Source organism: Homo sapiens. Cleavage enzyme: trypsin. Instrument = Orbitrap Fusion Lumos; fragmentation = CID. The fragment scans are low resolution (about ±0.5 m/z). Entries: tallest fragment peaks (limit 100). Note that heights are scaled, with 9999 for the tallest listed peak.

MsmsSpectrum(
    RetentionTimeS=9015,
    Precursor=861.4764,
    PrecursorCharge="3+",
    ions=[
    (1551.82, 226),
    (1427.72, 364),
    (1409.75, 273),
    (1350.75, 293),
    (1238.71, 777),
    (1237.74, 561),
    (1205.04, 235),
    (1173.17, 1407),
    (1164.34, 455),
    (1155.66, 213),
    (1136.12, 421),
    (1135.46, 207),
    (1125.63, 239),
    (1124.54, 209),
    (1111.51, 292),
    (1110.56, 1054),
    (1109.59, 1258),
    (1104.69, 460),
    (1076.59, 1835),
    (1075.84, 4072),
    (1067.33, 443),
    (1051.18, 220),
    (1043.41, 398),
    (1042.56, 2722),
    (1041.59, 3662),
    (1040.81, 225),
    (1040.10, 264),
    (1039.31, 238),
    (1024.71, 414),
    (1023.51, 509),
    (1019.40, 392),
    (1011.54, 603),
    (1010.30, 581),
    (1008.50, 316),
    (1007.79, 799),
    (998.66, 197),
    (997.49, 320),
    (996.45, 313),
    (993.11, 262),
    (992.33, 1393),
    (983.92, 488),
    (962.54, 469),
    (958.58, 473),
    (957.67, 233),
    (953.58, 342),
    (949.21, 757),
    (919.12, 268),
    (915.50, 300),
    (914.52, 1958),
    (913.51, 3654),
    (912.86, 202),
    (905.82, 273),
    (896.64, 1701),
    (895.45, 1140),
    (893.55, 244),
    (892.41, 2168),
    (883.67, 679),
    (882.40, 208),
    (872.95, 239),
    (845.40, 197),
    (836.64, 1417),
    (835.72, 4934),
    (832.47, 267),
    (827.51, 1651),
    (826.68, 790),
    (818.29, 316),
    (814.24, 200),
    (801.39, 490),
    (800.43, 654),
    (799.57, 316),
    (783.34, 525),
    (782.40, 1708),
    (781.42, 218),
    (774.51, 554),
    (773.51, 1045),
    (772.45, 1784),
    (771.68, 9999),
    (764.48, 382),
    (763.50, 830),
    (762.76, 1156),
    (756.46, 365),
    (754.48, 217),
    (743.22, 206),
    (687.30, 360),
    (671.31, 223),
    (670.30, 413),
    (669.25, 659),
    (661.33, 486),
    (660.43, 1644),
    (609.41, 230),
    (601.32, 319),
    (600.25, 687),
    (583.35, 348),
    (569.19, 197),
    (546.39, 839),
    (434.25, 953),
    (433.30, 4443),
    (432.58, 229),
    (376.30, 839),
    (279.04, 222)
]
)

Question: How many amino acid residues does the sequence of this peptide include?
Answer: It contains 21 residues.

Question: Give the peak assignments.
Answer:
ion	m/z
y1+	376.30
y2+	433.30
y3+	546.39
y4+	660.43
y5+	773.51
y9++	609.41
y12++	771.68
y13++	835.72
y14++	892.41
y16++	992.33
b5+	600.25
b6+	687.30
b7+	800.43
b8+	913.51
b9+	1041.59
b19++	1075.84
y5-NH3+	756.46
b7-H2O+	782.40
b8-H2O+	895.45
b9-H2O+	1023.51
b16-H2O++	896.64
y2+ iso1	434.25
b5+ iso1	601.32
y4+ iso1	661.33
y5+ iso1	774.51
b7-H2O+ iso1	783.34
b8+ iso1	914.52
b9-H2O+ iso1	1024.71
b9+ iso1	1042.56

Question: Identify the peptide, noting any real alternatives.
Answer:
1. EVEEISLLQPQVEESVLNLGK[TMT6plex], probability 99%

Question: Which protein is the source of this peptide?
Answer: Nucleolar protein 56 (NOP56, O00567), residues 21 to 41.